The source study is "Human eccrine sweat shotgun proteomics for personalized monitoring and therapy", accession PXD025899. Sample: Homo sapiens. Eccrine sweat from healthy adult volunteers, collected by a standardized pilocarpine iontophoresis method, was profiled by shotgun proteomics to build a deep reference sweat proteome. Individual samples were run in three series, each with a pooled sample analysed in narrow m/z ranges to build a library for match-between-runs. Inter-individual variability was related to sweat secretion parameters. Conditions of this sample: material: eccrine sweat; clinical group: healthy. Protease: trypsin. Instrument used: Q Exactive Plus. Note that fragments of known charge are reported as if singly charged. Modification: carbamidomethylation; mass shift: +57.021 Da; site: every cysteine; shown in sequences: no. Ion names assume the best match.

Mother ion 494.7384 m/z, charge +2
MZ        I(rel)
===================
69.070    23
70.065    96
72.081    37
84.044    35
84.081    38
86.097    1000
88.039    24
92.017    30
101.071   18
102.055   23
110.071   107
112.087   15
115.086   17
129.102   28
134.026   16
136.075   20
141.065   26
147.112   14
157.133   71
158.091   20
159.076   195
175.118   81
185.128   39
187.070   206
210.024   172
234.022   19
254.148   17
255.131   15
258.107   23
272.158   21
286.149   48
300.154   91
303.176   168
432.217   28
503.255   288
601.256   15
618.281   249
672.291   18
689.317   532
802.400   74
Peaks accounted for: 175.118 y1 +R, 303.176 y2 +Q, 432.217 y3 +E, 503.255 y4 +A, 618.281 y5 +D, 689.317 y6 +A, 802.400 y7 +I, 187.070 b2 +DA, 300.154 b3 +I, 158.091 y1-NH3, 286.149 y2-NH3, 601.256 y5-NH3, 672.291 y6-NH3, 88.039 a1, 159.076 a2, 272.158 a3, 157.133 internal AI-CO, 185.128 internal AI, 258.107 internal EQ, 84.044 immonium E-H2O, 86.097 immonium L/I, 101.071 immonium Q, 102.055 immonium E, 112.087 immonium R-NH3
Candidate peptides:
1) DAIADAEQR (confidence 99%)
Protein's organism: Homo sapiens | Observed mass: 987.462 Da | Cleavage: one end was not made by the enzyme | Stretches of unproven order: D1-A2